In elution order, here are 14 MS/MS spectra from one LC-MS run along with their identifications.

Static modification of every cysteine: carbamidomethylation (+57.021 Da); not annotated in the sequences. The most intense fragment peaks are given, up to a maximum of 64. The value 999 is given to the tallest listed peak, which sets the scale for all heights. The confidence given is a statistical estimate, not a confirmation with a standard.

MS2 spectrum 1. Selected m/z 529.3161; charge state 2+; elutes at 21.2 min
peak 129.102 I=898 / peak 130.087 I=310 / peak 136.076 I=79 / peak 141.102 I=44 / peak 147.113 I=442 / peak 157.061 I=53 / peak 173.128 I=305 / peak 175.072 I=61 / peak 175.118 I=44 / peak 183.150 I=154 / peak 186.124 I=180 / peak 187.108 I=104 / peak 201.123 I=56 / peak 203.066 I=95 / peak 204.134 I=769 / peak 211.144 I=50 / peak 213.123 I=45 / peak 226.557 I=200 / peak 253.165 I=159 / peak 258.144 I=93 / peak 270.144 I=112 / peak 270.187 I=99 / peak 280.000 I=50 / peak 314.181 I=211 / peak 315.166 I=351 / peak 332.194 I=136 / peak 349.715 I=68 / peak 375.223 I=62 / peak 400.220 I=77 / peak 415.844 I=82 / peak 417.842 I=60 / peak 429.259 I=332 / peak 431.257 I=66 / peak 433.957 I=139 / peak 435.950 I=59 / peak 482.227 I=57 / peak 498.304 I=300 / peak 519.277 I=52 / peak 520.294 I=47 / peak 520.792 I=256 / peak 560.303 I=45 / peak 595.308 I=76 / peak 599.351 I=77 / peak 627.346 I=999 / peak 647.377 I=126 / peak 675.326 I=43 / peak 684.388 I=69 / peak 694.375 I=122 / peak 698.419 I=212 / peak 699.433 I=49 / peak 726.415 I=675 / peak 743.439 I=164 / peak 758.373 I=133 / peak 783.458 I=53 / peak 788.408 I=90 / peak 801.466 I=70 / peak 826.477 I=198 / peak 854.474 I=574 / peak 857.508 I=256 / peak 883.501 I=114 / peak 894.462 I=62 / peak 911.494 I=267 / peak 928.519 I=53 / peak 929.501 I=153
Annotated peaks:
147.11	y1
519.28	y5
647.38	y6
857.51	y8
429.26	y8++
201.12	b2
129.10	y1-H2O
130.09	y1-NH3
743.44	y7-NH3
173.13	a2
Likeliest peptide: SIPIKADVSK
Reliability: fairly high, 90%
Molecular formula: C47H84N12O15
Calculated mass: 1056.6179 Da
Error: -0.2 ppm
Share of listed intensity explained: 26%
Bonds covered: 4 of 9
Observed mass: 1056.618 Da

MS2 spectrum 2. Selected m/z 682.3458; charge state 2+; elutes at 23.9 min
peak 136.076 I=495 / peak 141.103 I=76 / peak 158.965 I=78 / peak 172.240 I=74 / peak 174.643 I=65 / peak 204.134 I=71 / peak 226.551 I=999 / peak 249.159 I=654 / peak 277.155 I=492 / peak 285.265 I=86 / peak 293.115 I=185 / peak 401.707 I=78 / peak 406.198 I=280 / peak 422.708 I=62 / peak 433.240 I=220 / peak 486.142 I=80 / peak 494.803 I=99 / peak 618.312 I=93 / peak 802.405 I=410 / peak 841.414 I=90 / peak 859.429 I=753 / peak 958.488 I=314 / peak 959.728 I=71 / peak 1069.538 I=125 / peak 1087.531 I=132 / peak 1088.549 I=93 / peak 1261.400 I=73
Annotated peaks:
204.13	y2
433.24	y4
618.31	y6
802.41	y8
401.71	y8++
859.43	y9
958.49	y10
1087.53	y11
277.16	b2
406.20	b3
841.41	y9-H2O
1069.54	y11-H2O
249.16	a2
293.12	int(YE)
136.08	Y immonium
Likeliest peptide: IYEVGPSGQTQGK
Reliability: high, 99%
Molecular formula: C59H94N16O21
Calculated mass: 1362.6779 Da
Error: -0.7 ppm
Share of listed intensity explained: 70%
Bonds covered: 7 of 12
Protein match: Poly+ RNA export protein (FOMPIDRAFT_158690, S8FJY3)
Observed mass: 1362.677 Da

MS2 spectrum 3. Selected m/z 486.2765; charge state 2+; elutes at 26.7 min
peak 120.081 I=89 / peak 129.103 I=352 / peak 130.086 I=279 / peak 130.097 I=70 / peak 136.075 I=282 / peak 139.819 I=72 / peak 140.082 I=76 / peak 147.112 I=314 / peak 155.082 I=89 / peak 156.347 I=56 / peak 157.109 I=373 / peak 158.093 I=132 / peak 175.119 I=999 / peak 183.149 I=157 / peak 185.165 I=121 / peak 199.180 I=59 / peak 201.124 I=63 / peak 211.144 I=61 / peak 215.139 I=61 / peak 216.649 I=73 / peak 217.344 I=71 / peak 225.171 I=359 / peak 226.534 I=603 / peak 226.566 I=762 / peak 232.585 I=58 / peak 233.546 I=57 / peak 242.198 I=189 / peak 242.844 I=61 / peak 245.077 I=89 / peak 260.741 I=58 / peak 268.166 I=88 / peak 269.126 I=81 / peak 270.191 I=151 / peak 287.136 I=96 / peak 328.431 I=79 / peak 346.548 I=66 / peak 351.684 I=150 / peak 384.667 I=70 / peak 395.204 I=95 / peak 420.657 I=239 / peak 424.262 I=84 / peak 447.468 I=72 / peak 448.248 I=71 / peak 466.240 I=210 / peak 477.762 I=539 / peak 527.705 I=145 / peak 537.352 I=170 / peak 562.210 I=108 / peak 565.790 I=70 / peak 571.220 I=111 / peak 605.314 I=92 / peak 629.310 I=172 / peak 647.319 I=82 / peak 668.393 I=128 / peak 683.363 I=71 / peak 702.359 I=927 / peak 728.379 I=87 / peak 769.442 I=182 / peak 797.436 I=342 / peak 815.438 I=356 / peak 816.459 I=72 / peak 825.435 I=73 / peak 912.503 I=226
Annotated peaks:
175.12	y1
605.31	y5
702.36	y6
351.68	y6++
815.44	y7
270.19	b2
424.26	b4
537.35	b5
668.39	b6
797.44	b7
157.11	y1-H2O
158.09	y1-NH3
287.14	y2-NH3
242.20	a2
769.44	a7
477.76	precursor-NH3++
268.17	int(IPG)
Likeliest peptide: RIPGLMER
Reliability: high, 99%
Molecular formula: C41H74N14O11S
Calculated mass: 970.5382 Da
Error: +0.2 ppm
Share of listed intensity explained: 43%
Bonds covered: 7 of 7
Protein match: 3-hydroxyisobutyryl-CoA hydrolase (FOMPIDRAFT_126076, S8FBQ0)
Observed mass: 970.538 Da

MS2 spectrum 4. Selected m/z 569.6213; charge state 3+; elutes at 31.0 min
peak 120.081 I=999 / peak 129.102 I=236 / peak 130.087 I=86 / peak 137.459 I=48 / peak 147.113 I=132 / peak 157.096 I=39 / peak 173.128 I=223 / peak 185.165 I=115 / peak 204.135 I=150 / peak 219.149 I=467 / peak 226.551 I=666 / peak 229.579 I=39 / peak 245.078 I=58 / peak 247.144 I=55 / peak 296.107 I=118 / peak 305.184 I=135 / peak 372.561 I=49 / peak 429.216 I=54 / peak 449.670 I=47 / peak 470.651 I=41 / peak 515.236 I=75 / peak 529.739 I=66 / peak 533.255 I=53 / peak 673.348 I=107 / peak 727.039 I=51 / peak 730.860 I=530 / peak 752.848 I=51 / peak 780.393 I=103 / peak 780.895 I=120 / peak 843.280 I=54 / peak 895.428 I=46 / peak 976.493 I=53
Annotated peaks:
147.11	y1
204.14	y2
305.18	y3
673.35	y11++
730.86	y12++
780.39	y13++
247.14	b2
129.10	y1-H2O
130.09	y1-NH3
219.15	a2
245.08	int(DE)
120.08	F immonium
780.90	y13++ M+1
Likeliest peptide: FVDELQHRDYVTGK
Reliability: fairly high, 90%
Molecular formula: C76H115N21O24
Calculated mass: 1705.8424 Da
Error: -0.2 ppm
Share of listed intensity explained: 63%
Bonds covered: 6 of 13
Observed mass: 1705.842 Da

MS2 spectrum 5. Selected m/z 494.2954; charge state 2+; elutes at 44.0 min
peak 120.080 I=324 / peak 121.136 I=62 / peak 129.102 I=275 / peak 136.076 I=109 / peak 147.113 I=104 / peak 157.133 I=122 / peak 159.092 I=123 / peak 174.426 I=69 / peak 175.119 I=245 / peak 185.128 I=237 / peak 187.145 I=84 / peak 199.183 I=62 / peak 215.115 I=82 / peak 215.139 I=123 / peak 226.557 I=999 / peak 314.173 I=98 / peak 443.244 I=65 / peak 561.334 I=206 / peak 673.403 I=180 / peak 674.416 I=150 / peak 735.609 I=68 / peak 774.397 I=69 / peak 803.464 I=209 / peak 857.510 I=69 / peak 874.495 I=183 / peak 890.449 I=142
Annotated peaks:
175.12	y1
561.33	y5
674.42	y6
803.46	y7
874.50	y8
185.13	b2
314.17	b3
157.13	a2
Likeliest peptide: LAELATTLR
Reliability: high, 99%
Molecular formula: C43H78N12O14
Calculated mass: 986.5760 Da
Error: +0.2 ppm
Share of listed intensity explained: 33%
Bonds covered: 5 of 8
Observed mass: 986.576 Da

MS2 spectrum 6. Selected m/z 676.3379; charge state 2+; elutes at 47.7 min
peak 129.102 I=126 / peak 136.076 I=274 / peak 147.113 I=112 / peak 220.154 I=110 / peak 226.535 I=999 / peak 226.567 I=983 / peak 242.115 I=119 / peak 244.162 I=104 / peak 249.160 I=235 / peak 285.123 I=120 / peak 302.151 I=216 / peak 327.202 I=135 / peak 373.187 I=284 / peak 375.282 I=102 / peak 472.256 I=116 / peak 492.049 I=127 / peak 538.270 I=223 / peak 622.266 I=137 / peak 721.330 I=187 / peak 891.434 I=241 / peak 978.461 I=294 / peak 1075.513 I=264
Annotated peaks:
622.27	y5
721.33	y6
891.43	y8
978.46	y9
1075.51	y10
538.27	y10++
249.16	a2
242.12	int(PSG)
136.08	Y immonium
Likeliest peptide: YLPSGIVECTGR
Reliability: fairly high, 90%
Molecular formula: C58H94N16O19S
Calculated mass: 1350.6602 Da
Error: +0.8 ppm
Share of listed intensity explained: 36%
Bonds covered: 5 of 11
Protein match: Alpha-aminoadipate reductase (FOMPIDRAFT_1038849, S8F684)
Observed mass: 1350.661 Da

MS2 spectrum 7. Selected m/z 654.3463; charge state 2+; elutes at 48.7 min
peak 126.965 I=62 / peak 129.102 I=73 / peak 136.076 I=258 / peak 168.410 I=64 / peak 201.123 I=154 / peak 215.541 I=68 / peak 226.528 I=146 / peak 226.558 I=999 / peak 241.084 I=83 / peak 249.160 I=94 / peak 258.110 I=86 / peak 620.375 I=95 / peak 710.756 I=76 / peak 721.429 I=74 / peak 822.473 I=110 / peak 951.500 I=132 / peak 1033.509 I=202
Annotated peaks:
620.38	y6
721.43	y7
822.47	y8
951.50	y9
129.10	y1-H2O
201.12	a2
Likeliest peptide: EVQETTFGGVIK
Reliability: fairly high, 90%
Molecular formula: C58H94N14O20
Calculated mass: 1306.6769 Da
Error: +0.9 ppm
Share of listed intensity explained: 23%
Bonds covered: 4 of 11
Protein match: GED domain-containing protein (FOMPIDRAFT_1034335, S8ENW9)
Observed mass: 1306.678 Da

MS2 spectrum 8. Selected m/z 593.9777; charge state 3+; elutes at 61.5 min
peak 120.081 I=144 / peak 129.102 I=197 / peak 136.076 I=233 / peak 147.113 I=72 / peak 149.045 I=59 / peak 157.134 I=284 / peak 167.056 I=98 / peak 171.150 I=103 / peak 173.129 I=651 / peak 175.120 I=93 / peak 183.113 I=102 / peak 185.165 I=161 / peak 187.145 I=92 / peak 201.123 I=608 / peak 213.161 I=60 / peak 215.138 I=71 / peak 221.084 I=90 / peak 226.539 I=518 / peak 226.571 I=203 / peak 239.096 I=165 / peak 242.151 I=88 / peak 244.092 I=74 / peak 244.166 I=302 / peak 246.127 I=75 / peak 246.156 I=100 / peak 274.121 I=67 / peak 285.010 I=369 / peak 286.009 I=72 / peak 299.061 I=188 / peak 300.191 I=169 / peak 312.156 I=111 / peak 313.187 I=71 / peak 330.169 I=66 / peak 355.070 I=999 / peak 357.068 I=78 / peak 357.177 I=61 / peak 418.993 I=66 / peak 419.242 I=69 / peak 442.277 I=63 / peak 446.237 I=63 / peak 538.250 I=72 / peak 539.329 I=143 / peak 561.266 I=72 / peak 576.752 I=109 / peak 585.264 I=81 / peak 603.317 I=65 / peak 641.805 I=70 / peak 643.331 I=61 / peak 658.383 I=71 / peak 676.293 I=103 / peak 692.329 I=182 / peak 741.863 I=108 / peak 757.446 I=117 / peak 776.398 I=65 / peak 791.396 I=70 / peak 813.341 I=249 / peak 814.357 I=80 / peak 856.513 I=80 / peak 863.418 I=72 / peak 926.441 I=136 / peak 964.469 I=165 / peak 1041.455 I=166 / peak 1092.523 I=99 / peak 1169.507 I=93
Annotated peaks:
175.12	y1
419.24	y3
776.40	y6
863.42	y7
964.47	y8
1092.52	y9
603.32	y10++
313.19	b3
538.25	y9-NH3++
157.13	a2
120.08	F immonium
136.08	Y immonium
Likeliest peptide: AIQYVLQTSGYHFPR
Reliability: fairly high, 90%
Molecular formula: C83H122N22O22
Calculated mass: 1778.9104 Da
Error: +0.5 ppm
Share of listed intensity explained: 15%
Bonds covered: 8 of 14
Observed mass: 1778.911 Da
Probable second peptide in the scan: LSEVVDSLVPK, charge 2, m/z 593.34; its peaks: y1 147.11, b2 201.12, y2 244.17, b3 330.17, b6 643.33, y6 658.38, y7 757.45, y8 856.51

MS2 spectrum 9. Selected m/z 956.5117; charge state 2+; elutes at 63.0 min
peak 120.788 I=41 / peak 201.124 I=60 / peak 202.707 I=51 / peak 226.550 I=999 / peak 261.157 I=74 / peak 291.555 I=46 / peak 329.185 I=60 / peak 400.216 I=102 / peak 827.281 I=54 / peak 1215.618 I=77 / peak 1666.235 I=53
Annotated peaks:
261.16	y2
1215.62	y11
201.12	b2
329.19	b3
400.22	b4
Likeliest peptide: SIQAIAINQNGDVDVINK
Reliability: fairly high, 90%
Molecular formula: C81H138N24O29
Calculated mass: 1911.0062 Da
Error: +1.4 ppm
Share of listed intensity explained: 23%
Bonds covered: 5 of 17
Protein match: Probable quinone oxidoreductase (FOMPIDRAFT_160603, S8EJ95)
Observed mass: 1911.009 Da

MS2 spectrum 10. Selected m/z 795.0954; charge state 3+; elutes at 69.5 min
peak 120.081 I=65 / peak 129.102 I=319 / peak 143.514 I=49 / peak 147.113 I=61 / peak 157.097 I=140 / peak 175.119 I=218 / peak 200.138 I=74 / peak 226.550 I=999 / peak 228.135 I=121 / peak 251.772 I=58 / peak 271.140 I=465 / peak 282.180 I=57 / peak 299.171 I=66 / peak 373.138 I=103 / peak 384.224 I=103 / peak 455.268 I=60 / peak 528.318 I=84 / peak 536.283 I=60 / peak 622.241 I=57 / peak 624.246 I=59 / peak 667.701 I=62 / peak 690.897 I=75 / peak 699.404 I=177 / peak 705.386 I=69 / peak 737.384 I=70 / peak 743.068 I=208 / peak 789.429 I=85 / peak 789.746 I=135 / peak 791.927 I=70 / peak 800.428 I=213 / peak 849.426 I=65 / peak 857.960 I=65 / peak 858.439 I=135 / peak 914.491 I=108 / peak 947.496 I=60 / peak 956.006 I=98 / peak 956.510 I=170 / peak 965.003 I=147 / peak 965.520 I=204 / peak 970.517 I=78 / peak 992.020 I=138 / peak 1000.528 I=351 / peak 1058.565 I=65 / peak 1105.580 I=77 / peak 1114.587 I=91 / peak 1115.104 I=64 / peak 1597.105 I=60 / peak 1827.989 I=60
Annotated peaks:
175.12	y1
528.32	y9++
699.40	y12++
800.43	y14++
857.96	y15++
1827.99	y16
914.49	y16++
965.00	y17++
1000.53	y18++
743.07	y20+++
157.10	b2
271.14	b3
384.22	b4
455.27	b5
690.90	y12-NH3++
791.93	y14-NH3++
849.43	y15-NH3++
956.01	y17-H2O++
956.51	y17-NH3++
992.02	y18-NH3++
1105.58	y20-NH3++
129.10	a2
789.43	precursor-NH3+++
200.14	int(NL-CO)
228.14	int(NL)
299.17	int(NLA)
Likeliest peptide: GVNLATLDSDARDQLALEVARR
Reliability: fairly high, 90%
Molecular formula: C99H171N33O35
Calculated mass: 2382.2615 Da
Error: +1.2 ppm
Share of listed intensity explained: 59%
Bonds covered: 10 of 21
Protein match: TauD/TfdA-like domain-containing protein (FOMPIDRAFT_1046262, S8FT35)
Observed mass: 2382.264 Da

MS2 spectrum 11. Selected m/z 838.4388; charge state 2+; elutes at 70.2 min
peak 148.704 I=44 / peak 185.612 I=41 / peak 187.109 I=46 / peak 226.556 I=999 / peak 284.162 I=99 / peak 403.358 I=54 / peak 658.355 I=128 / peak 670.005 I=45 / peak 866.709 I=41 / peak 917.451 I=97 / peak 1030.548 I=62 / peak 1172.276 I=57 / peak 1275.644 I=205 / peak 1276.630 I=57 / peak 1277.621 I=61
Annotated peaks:
658.36	y6
917.45	y8
1030.55	y9
1275.64	y12
284.16	b3-H2O
Likeliest peptide: TSLVGTSICVPITDGR
Reliability: fairly high, 90%
Molecular formula: C70H122N20O25S
Calculated mass: 1674.8611 Da
Error: +1.2 ppm
Share of listed intensity explained: 29%
Bonds covered: 4 of 15
Observed mass: 1674.863 Da

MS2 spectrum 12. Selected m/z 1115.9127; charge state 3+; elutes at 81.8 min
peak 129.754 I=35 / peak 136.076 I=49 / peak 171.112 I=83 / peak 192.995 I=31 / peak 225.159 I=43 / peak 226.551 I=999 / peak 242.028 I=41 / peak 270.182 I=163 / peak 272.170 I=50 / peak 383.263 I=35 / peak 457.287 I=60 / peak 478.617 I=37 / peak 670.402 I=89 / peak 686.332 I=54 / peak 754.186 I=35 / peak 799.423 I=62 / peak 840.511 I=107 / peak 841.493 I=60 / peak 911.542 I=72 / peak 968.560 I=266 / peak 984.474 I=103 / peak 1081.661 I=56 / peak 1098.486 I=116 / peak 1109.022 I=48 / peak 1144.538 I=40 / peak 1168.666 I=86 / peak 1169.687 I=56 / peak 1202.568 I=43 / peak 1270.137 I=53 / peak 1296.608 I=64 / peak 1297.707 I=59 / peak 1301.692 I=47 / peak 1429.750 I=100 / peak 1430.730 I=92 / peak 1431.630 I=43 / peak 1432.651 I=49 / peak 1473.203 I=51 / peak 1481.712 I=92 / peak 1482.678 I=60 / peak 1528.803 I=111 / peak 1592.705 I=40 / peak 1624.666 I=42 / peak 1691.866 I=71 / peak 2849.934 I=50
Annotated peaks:
272.17	y2
457.29	y4
670.40	y7
840.51	y9
911.54	y10
968.56	y11
1081.66	y12
1168.67	y13
1297.71	y14
1301.69	b13
1429.75	b14
1528.80	b15
1691.87	b16
136.08	Y immonium
Likeliest peptide: [-17.0265]-QAIQTGIIHLDGAQVYNNEESLGAGIAAAGKPR
Reliability: fairly high, 90%
Molecular formula: C145H233N43O48
Calculated mass: 3344.7113 Da
Error: +1.5 ppm
Share of listed intensity explained: 31%
Bonds covered: 13 of 32
Protein match: NADP-dependent oxidoreductase domain-containing protein (FOMPIDRAFT_1024563, S8DZX5)
Observed mass: 3344.716 Da

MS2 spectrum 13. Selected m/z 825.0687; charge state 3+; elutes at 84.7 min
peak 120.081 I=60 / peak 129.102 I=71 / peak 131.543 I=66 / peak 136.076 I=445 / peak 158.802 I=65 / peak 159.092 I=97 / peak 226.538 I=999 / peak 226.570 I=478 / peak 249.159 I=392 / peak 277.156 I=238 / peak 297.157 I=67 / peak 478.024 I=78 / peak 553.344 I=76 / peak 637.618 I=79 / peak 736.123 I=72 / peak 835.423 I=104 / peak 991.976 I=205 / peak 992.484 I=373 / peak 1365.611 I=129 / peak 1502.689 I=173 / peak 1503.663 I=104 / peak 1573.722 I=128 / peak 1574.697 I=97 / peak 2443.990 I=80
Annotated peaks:
835.42	y7
1365.61	y12
1502.69	y13
1573.72	y14
991.98	y18++
277.16	b2
249.16	a2
297.16	int(PAQ)
120.08	F immonium
136.08	Y immonium
159.09	W immonium
992.48	y18++ M+1
Likeliest peptide: LYVDPAQLAHAENDTWANAFAR
Reliability: fairly high, 90%
Molecular formula: C111H161N31O34
Calculated mass: 2472.1822 Da
Error: +0.8 ppm
Share of listed intensity explained: 52%
Bonds covered: 6 of 21
Protein match: Proline iminopeptidase (FOMPIDRAFT_1021343, S8EK55)
Observed mass: 2472.184 Da

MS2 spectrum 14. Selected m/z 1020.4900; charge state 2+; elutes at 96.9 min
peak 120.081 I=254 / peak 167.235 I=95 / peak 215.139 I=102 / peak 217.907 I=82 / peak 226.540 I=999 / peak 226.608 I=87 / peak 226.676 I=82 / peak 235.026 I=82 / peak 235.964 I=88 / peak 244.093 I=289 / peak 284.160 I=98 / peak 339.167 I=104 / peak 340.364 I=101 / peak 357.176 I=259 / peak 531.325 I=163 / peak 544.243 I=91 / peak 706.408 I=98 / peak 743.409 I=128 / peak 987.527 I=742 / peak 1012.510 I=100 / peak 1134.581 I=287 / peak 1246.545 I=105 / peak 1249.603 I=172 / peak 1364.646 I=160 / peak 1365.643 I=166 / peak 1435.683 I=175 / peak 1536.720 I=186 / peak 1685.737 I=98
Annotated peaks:
531.33	y5
743.41	y7
987.53	y9
1134.58	y10
1249.60	y11
1364.65	y12
1435.68	y13
1536.72	y14
244.09	b2
357.18	b3
339.17	b3-H2O
544.24	int(PFPDS)
120.08	F immonium
1365.64	y12 M+1
Likeliest peptide: QDLFTADDFPFPDSAVVR
Reliability: high, 99%
Molecular formula: C93H134N22O30
Calculated mass: 2038.9636 Da
Error: +0.9 ppm
Share of listed intensity explained: 59%
Bonds covered: 10 of 17
Protein match: HD domain-containing protein (FOMPIDRAFT_1128019, S8DXC3)
Observed mass: 2038.965 Da

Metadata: Sample origin: Fomitopsis pinicola. enzyme=trypsin. The spectra were recorded on Orbitrap Exploris 480.